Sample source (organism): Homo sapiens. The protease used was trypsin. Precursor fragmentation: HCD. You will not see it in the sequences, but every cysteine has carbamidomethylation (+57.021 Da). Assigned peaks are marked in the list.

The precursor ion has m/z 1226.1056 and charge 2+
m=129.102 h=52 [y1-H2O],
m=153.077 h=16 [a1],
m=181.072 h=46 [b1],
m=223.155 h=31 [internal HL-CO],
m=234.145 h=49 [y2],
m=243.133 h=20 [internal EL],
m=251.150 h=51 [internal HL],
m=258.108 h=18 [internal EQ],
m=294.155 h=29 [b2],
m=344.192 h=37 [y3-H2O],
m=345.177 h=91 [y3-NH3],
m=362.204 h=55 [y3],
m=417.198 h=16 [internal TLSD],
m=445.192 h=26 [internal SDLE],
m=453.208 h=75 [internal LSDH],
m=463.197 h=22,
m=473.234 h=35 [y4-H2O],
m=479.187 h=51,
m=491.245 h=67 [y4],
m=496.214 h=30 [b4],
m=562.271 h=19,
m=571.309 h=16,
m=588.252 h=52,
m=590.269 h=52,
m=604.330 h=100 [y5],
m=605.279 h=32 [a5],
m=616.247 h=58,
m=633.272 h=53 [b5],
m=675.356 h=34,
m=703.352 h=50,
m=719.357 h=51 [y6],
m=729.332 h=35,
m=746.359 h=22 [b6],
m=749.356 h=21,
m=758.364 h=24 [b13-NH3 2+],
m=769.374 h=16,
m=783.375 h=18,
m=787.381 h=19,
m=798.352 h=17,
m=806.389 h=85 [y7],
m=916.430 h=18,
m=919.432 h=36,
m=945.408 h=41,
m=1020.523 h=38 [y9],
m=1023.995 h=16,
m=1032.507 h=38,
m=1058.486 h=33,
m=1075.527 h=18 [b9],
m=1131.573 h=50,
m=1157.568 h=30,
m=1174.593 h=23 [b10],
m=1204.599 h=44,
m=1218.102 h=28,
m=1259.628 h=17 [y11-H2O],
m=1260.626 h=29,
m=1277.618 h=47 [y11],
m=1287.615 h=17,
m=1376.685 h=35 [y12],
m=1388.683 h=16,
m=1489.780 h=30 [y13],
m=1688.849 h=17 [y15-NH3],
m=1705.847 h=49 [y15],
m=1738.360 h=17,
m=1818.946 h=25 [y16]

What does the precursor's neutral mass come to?
2450.197 Da, from (m/z − 1.00728) × 2.

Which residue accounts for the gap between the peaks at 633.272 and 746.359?
Measured gap 113.087 versus residue mass 113.084: a match to leucine or isoleucine (L/I).

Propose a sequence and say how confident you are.
* [Carbamyl]-HLSDHLSELVEQTLSDLEQSK [firm, 99%]